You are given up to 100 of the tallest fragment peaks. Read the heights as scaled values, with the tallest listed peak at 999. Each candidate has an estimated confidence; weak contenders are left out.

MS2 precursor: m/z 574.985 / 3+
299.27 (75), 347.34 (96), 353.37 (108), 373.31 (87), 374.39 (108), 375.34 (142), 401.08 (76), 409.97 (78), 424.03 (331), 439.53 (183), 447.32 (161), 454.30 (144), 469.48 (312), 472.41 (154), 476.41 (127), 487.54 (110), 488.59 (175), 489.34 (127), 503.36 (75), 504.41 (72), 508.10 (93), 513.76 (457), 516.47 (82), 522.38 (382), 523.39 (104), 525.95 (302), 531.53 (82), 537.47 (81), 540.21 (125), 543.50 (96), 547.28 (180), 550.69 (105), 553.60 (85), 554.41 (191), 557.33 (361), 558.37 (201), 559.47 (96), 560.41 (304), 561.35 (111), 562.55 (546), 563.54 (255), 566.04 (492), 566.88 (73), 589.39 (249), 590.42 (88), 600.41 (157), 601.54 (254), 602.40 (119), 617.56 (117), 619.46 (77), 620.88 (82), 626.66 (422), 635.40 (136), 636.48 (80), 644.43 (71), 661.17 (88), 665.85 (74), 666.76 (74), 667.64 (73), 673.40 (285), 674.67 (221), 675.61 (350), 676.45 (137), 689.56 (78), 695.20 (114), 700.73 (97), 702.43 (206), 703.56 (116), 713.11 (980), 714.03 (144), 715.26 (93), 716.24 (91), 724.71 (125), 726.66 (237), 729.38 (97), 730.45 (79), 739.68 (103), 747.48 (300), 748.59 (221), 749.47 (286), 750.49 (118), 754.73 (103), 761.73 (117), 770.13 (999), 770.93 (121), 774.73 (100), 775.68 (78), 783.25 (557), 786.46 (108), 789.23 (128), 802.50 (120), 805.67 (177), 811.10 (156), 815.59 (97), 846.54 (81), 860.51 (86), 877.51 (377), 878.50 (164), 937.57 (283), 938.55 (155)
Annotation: y3 +VEK at 375.34; y4 +F at 522.38; y5 +I at 635.40; y6 +N at 749.47; y7 +Q at 877.51; y7++ at 439.53; y9++ +FV at 562.55; y10++ +Q at 626.66; y12++ +TV at 726.66; y13++ +L at 783.25; b4 at 373.31; b5 +V at 472.41; b6 +Q at 600.41; b7 +F at 747.48; b7++ at 374.39; b8 +V at 846.54; b8++ at 424.03; b11++ +QNI at 601.54; b13++ +FV at 724.71; b14++ +E at 789.23; b12-H2O++ at 665.85; y4 iso1 at 523.39; y6 iso1 at 750.49; y7 iso1 at 878.50
Hits:
1. SALTVQFVQNIFVEK - 99%
Formula: C80H127N19O23 | Explained intensity: 30% | Precursor neutral mass: 1721.933 Da

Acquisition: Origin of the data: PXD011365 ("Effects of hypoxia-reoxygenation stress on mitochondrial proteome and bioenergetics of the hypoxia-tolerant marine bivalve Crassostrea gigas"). The sample under study is from Magallana gigas. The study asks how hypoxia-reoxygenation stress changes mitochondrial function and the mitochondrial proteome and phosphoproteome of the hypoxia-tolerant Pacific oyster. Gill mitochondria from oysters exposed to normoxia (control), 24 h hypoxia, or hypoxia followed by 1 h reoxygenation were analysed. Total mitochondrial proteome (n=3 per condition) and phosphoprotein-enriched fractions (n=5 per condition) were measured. Recorded for this sample: material: gill mitochondria; extract: phosphoprotein-enriched mitochondrial proteins. Proteins were subjected to digestion with trypsin. Fragment tolerance: 0.5 m/z.